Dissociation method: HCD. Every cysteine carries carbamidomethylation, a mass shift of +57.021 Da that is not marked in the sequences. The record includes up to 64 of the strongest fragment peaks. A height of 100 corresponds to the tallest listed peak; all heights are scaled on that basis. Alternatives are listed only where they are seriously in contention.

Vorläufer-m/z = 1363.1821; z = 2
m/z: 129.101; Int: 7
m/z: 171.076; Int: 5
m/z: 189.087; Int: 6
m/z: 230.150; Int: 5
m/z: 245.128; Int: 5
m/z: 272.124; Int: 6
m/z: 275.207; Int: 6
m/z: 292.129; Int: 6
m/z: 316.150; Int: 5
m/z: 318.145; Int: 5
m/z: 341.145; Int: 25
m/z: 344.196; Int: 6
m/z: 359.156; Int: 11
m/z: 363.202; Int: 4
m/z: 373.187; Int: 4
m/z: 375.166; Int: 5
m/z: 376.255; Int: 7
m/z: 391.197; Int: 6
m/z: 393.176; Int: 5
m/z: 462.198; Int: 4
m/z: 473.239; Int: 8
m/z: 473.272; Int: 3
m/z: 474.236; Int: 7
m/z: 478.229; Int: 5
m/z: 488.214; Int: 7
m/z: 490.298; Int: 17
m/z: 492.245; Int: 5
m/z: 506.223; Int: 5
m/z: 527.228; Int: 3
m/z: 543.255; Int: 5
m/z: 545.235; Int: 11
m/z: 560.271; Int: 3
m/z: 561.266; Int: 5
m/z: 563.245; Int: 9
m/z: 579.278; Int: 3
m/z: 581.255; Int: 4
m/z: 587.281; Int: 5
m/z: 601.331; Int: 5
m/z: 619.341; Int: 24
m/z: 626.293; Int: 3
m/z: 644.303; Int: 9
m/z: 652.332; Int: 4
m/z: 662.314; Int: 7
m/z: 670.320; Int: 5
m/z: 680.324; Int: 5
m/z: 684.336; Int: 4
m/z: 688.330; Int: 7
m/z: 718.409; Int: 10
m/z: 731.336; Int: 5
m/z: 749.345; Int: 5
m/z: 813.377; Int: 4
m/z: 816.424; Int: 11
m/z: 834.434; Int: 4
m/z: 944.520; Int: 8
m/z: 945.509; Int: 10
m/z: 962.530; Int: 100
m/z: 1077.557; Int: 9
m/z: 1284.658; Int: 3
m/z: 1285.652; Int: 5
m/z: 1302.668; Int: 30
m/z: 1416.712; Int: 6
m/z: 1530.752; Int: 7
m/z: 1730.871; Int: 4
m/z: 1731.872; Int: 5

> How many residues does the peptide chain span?
The peptide has 25 residues.

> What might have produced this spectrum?
  TSTSFGVSIDSLNNPQDPFVENTKK, 99%

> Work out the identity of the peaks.
129.101	y_1-H2O
171.076	b_2-H2O
189.087	b_2
230.150	internal TK
245.128	internal PF
272.124	b_3-H2O
275.207	y_2
292.129	internal SFG
316.150	internal SID
341.145	internal PQD
344.196	internal PFV
359.156	b_4-H2O
376.255	y_3
391.197	internal SFGV
393.176	internal TSFG
473.239	internal PFVE
473.272	y_4-NH3
488.214	internal QDPF
490.298	y_4
506.223	b_5-H2O
563.245	b_6-H2O
581.255	b_6
587.281	internal PFVEN
601.331	y_5-H2O
619.341	y_5
652.332	a_7
662.314	b_7-H2O
680.324	b_7
684.336	internal PQDPFV
688.330	internal PFVENT
718.409	y_6
749.345	b_8-H2O
944.520	y_8-H2O
945.509	y_8-NH3
962.530	y_8
1077.557	y_9
1284.658	y_11-H2O
1285.652	y_11-NH3
1302.668	y_11
1416.712	y_12
1530.752	y_13
1730.871	y_15
1731.872	y_15 isotope

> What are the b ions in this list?
b2, b6 and b7.

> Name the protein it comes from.
Cytochrome P450 3A7 (CYP3A7, P24462), residues 185 to 209.

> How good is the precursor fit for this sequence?
The calculated m/z is 1363.1694, so the error is +9.3 ppm.